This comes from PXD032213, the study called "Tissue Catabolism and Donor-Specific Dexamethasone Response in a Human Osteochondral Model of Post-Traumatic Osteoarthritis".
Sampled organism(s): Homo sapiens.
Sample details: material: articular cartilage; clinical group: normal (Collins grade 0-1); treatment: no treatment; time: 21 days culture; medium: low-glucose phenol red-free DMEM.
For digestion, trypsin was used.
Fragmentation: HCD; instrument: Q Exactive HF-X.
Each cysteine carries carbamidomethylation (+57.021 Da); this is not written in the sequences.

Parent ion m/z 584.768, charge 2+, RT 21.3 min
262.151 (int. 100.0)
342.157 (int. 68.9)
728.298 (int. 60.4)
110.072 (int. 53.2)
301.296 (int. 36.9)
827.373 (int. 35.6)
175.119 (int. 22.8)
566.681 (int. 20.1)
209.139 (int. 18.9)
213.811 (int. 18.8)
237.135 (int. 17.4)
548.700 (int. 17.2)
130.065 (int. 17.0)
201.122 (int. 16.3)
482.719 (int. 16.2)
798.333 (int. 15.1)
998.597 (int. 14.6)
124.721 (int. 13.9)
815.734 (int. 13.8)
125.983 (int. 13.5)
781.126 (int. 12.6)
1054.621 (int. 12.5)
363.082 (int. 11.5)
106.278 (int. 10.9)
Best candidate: FGHVYMGN(+0.98)SR
Assignment confidence: firm, 98%
Modifications: deamidation on N8 | Monoisotopic mass: 1167.5131 Da | Share of listed intensity explained: 62% | Backbone bonds with an ion: 5 of 9 | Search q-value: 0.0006 | Protein's organism: Homo sapiens | Neutral mass: 1167.521 Da
Assignments: 110.072 [imm. H]; 175.119 [y1]; 209.139 [internal HV-CO]; 237.135 [internal HV]; 262.151 [y2]; 342.157 [b3]; 482.719 [y8 2+]; 728.298 [y6]; 827.373 [y7]